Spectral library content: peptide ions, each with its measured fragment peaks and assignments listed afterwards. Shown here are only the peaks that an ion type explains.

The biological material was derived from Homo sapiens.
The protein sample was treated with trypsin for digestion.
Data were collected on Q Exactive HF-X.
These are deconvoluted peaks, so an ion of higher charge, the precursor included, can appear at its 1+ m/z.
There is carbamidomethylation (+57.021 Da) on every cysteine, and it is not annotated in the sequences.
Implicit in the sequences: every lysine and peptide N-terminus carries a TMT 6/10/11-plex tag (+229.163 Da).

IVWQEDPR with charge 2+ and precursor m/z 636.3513
<peaks>
    112.087/2% (imm(R-NH3))
    158.093/4% (y1-NH3)
    159.092/2% (imm(W))
    175.119/29% (y1)
    230.171/53% (intact tag)
    254.162/4% (y2-H2O)
    255.146/10% (y2-NH3)
    272.172/100% (y2)
    315.260/11% (a1)
    343.255/22% (b1)
    414.328/2% (a2)
    442.324/17% (b2)
    600.409/2% (a3)
    628.403/4% (b3)
    756.462/3% (b4)
    885.506/2% (b5)
    1000.533/9% (b6)
</peaks>
Chance of being right: 0.99

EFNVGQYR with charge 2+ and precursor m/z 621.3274
<peaks>
    101.071/9% (imm(Q))
    112.087/8% (imm(R-NH3))
    120.081/10% (imm(F))
    136.076/39% (imm(Y))
    158.093/18% (y1-NH3)
    175.119/50% (y1)
    230.171/100% (intact tag)
    321.156/16% (y2-NH3)
    331.219/17% (a1)
    359.214/20% (b1)
    506.282/10% (b2)
    523.263/6% (y4)
    592.331/6% (a3)
    691.400/7% (a4)
    719.393/9% (b4)
    776.416/16% (b5)
    876.480/5% (a6)
    883.444/18% (y7)
    904.474/10% (b6)
    1241.648/76% (p)
</peaks>
Chance of being right: 0.99

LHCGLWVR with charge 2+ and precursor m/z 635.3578
<peaks>
    110.071/48% (imm(H))
    112.087/5% (imm(R-NH3))
    158.093/7% (y1-NH3)
    159.092/23% (imm(W))
    175.119/45% (y1)
    230.171/100% (intact tag)
    315.260/19% (a1)
    331.144/6% (CGL internal)
    343.255/23% (b1)
    468.203/5% (HCGL internal)
    480.314/8% (b2)
    697.366/28% (b4)
    782.456/17% (a5)
    790.406/10% (y6)
    810.451/21% (b5)
    1269.717/56% (p)
</peaks>
Chance of being right: 0.99

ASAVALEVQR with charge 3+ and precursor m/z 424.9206
<peaks>
    101.071/5% (imm(Q))
    102.055/5% (imm(E))
    157.134/13% (AL-CO internal)
    158.093/6% (y1-NH3)
    175.119/30% (y1)
    185.129/7% (AL internal)
    215.140/7% (LE-CO internal)
    228.135/6% (VQ internal)
    230.171/19% (intact tag)
    243.135/7% (LE internal)
    273.213/4% (a1)
    286.152/18% (y2-NH3)
    301.208/11% (b1)
    303.178/11% (y2)
    314.172/4% (ALE internal)
    360.245/5% (a2)
    370.230/4% (b2-H2O)
    385.220/4% (y3-NH3)
    388.240/40% (b2)
    402.247/34% (y3)
    431.283/30% (a3)
    441.267/6% (b3-H2O)
    459.278/100% (b3)
    513.279/7% (y4-H2O)
    530.351/14% (a4)
    531.290/46% (y4)
    558.346/61% (b4)
    601.388/4% (a5)
    629.384/33% (b5)
    644.374/21% (y5)
    715.411/17% (y6)
</peaks>
Chance of being right: 0.99

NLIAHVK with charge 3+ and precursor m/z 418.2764
<peaks>
    110.072/100% (imm(H))
    209.104/6% (AH internal)
    230.171/60% (intact tag)
    344.214/33% (b1)
    376.277/55% (y1)
    429.303/17% (a2)
    457.299/63% (b2)
    475.345/51% (y2)
    542.387/5% (a3)
    570.383/37% (b3)
    612.405/17% (y3)
    641.420/39% (b4)
    683.443/5% (y4)
</peaks>
Chance of being right: 0.99